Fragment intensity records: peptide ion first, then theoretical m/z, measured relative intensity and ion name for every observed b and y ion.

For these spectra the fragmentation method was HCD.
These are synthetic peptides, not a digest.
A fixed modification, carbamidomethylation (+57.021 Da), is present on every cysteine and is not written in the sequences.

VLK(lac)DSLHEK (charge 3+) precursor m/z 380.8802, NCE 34
147.113; 27.5 = y1
207.111; 9.4 = y3^2
213.160; 8.4 = b2
276.155; 30.7 = y2
307.169; 3.4 = y5^2
413.214; 100.0 = y3
464.740; 21.2 = y7^2
521.282; 3.2 = y8^2
526.298; 17.1 = y4
613.330; 44.7 = y5
728.357; 92.2 = y6
928.473; 43.9 = y7

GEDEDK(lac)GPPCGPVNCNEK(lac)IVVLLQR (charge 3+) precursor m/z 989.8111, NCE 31
175.119; 49.9 = y1
302.098; 8.2 = b3
303.178; 13.9 = y2
402.156; 6.5 = b7^2
416.262; 15.0 = y3
431.141; 9.0 = b4
529.346; 59.0 = y4
546.168; 3.5 = b5
628.414; 23.3 = y5
727.482; 100.0 = y6
746.284; 20.1 = b6
840.567; 37.6 = y7
900.358; 2.6 = b8
1034.537; 12.0 = y17^2
1040.683; 19.8 = y8
1169.725; 20.3 = y9
1214.463; 5.1 = b11
1333.667; 18.0 = y22^2

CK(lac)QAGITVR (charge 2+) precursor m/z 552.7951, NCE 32
175.119; 27.0 = y1
274.187; 7.1 = y2
375.235; 15.2 = y3
472.780; 7.8 = y8^2
488.319; 5.3 = y4
545.341; 36.6 = y5
616.378; 54.7 = y6
617.271; 2.5 = b5
744.436; 100.0 = y7
944.552; 7.0 = y8

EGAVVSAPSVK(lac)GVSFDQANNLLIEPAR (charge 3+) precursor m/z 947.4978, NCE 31
175.119; 23.0 = y1
187.071; 3.3 = b2
246.156; 3.2 = y2
258.108; 17.1 = b3
343.209; 100.0 = y3
357.177; 26.9 = b4
456.245; 10.7 = b5
472.251; 70.7 = y4
543.277; 4.9 = b6
585.336; 58.5 = y5
614.314; 11.9 = b7
698.420; 25.6 = y6
711.367; 2.1 = b8
811.504; 6.3 = y7
897.468; 2.3 = b10
925.547; 4.5 = y8
958.473; 0.4 = b19^2
972.513; 3.8 = y17^2
1039.589; 23.0 = y9
1110.627; 22.9 = y10
1114.089; 15.4 = y20^2
1154.605; 6.3 = b12
1238.685; 4.2 = y11
1253.674; 0.7 = b13
1353.712; 9.9 = y12
1500.781; 0.6 = y13
1587.812; 7.6 = y14
1602.801; 0.6 = b16
1686.881; 2.9 = y15
1743.902; 3.9 = y16

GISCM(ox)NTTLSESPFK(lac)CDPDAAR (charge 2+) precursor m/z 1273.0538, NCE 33
171.113; 1.6 = b2
175.119; 11.3 = y1
246.156; 3.4 = y2
258.145; 1.8 = b3
317.193; 33.5 = y3
432.220; 2.4 = y4
529.273; 100.0 = y5
644.300; 6.7 = y6

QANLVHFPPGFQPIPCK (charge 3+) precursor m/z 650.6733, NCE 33
147.113; 15.6 = y1
200.103; 5.3 = b2
307.143; 15.1 = y2
307.670; 2.6 = y5^2
314.146; 2.7 = b3
332.182; 1.9 = b6^2
404.196; 100.0 = y3
405.716; 0.9 = b7^2
427.230; 2.7 = b4
517.280; 3.1 = y4
522.271; 6.5 = y9^2
526.298; 2.1 = b5
570.797; 15.1 = y10^2
604.814; 2.1 = b11^2
614.333; 22.4 = y5
663.357; 5.0 = b6
810.426; 7.5 = b7
946.482; 1.7 = y8
1043.534; 10.0 = y9
1140.587; 18.0 = y10
1208.621; 2.3 = b11
1287.655; 2.7 = y11

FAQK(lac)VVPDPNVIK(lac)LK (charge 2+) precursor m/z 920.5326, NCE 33
147.113; 9.9 = y1
219.113; 9.5 = b2
260.197; 4.2 = y2
347.171; 26.3 = b3
460.313; 21.4 = y3
547.287; 41.3 = b4
573.397; 17.4 = y4
646.356; 24.9 = b5
672.465; 4.0 = y5
745.424; 7.8 = b6
883.561; 81.4 = y7
998.588; 5.5 = y8
1095.641; 100.0 = y9
1194.709; 43.6 = y10
1293.778; 16.3 = y11
1493.894; 5.7 = y12

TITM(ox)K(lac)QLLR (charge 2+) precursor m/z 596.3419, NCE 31
175.119; 57.1 = y1
215.139; 100.0 = b2
288.203; 16.4 = y2
365.235; 8.3 = y5^2
401.287; 17.6 = y3
438.752; 2.3 = y6^2
463.222; 2.6 = b4
489.276; 28.9 = y7^2
529.346; 13.9 = y4
545.818; 4.0 = y8^2
729.462; 50.0 = y5
791.397; 5.2 = b6
876.497; 14.0 = y6
977.545; 64.7 = y7

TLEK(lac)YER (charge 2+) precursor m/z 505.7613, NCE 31
175.119; 20.7 = y1
215.139; 33.2 = b2
304.162; 7.8 = y2
334.174; 1.7 = y4^2
398.695; 3.1 = y5^2
455.237; 5.4 = y6^2
467.225; 25.3 = y3
544.298; 1.7 = b4
667.341; 29.7 = y4
707.361; 0.2 = b5
796.384; 100.0 = y5
836.404; 0.1 = b6
909.468; 9.4 = y6

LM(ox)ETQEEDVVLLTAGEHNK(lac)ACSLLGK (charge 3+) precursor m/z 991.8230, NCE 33
147.113; 65.1 = y1
204.134; 48.3 = y2
261.127; 100.0 = b2
317.218; 39.3 = y3
390.169; 49.2 = b3
517.334; 22.4 = y5
619.276; 28.3 = b5
748.318; 31.3 = b6

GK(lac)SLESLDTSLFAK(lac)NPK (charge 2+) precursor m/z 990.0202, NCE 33
147.113; 40.2 = y1
244.166; 23.9 = y2
258.145; 36.7 = b2
345.177; 26.1 = b3
358.208; 23.5 = y3
558.325; 16.6 = y4
629.362; 14.5 = y5
776.430; 13.9 = y6
787.420; 100.0 = b7
1077.594; 9.2 = y9
1090.526; 16.0 = b10
1192.621; 10.8 = y10
1421.716; 9.9 = b13
1521.780; 17.1 = y13